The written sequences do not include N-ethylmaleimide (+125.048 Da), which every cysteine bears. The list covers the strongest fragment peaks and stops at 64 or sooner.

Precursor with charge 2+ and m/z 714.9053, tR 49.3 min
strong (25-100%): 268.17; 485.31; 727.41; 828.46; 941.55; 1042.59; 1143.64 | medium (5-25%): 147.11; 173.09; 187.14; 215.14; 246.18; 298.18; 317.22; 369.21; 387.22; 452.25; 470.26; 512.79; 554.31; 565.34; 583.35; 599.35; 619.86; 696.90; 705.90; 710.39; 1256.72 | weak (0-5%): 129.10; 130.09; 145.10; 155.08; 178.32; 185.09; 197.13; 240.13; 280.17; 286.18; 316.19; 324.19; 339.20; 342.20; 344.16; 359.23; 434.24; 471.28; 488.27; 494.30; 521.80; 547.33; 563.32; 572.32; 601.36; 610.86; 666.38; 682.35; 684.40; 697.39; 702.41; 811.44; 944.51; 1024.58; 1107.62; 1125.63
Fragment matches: 129.10 y1-H2O | 130.09 y1-NH3 | 145.10 a2 | 147.11 y1 | 155.08 b2-H2O | 173.09 b2 | 187.14 internal-TL-CO | 197.13 internal-TL-H2O | 215.14 internal-TL | 240.13 internal-PAA | 246.18 y2 | 268.17 b3-H2O | 286.18 b3 | 298.18 internal-TLT-H2O | 316.19 internal-TLT | 317.22 y3 | 339.20 internal-PAAV | 344.16 internal-TQN | 359.23 a4 | 369.21 b4-H2O | 387.22 b4 | 470.26 b5-H2O | 471.28 y9++ | 485.31 y5 | 488.27 b5 | 512.79 y10-H2O++ | 521.80 y10++ | 563.32 y11-H2O++ | 572.32 y11++ | 583.35 b6-H2O | 599.35 y6 | 601.36 b6 | 619.86 y12-H2O++ | 684.40 b7-H2O | 702.41 b7 | 705.90 precursor-H2O++ | 710.39 y7-NH3 | 727.41 y7 | 811.44 y8-NH3 | 828.46 y8 | 941.55 y9 | 944.51 b9 | 1024.58 y10-H2O | 1042.59 y10 | 1125.63 y11-H2O | 1143.64 y11 | 1256.72 y12
Putative peptide: ATLTTLTQNPAAVK
Chance of being right: 99%
Other candidates: none in contention
Modifications: none | Elemental formula: C62H109N17O21 | Calculated mass: 1427.7984 Da | Mass error: -1.6 ppm | Explained intensity: 87% | Precursor neutral mass: 1427.796 Da | Residues the ladder does not order: A1-T2, P10-A11

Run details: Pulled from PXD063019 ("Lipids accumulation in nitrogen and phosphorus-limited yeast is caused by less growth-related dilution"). The study covers Yarrowia lipolytica and Rhodotorula toruloides. The sample: strain: IFO0880; material: cells; method: label-free data-dependent acquisition, Orbitrap Fusion Lumos. For digestion, trypsin was used. Fragmentation: HCD.